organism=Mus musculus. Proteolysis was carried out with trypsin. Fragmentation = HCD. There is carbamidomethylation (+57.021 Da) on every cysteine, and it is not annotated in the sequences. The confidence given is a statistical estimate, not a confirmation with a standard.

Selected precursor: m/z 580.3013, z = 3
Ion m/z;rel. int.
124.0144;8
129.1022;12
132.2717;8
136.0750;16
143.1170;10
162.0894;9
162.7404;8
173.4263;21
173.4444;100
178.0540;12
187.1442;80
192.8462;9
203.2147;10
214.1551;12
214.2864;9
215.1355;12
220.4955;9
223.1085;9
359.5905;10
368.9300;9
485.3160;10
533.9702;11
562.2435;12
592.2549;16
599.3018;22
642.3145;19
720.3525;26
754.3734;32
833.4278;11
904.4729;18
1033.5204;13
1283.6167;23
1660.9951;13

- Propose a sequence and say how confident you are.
  TLQISYEALKDENSK
Probability: 99%

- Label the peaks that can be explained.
  129.10 (y1-18); 136.08 (imm. Y); 187.14 (a2); 215.14 (b2); 592.25 (y5); 642.31 (y11^2); 720.35 (y6); 754.37 (y13-17^2); 833.43 (y7); 904.47 (y8); 1033.52 (y9); 1283.62 (y11)

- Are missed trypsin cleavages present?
  The missed-cleavage count is 1, with no cut after K10.

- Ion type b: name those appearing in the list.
  b2.

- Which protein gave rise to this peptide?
  Endosome-associated-trafficking regulator 1 (Entr1, A2AIW0), residues 264 to 278.

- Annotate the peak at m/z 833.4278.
  The signal at m/z 833.4278 corresponds to y7, namely the last 7 residues (LKDENSK), charge 1+.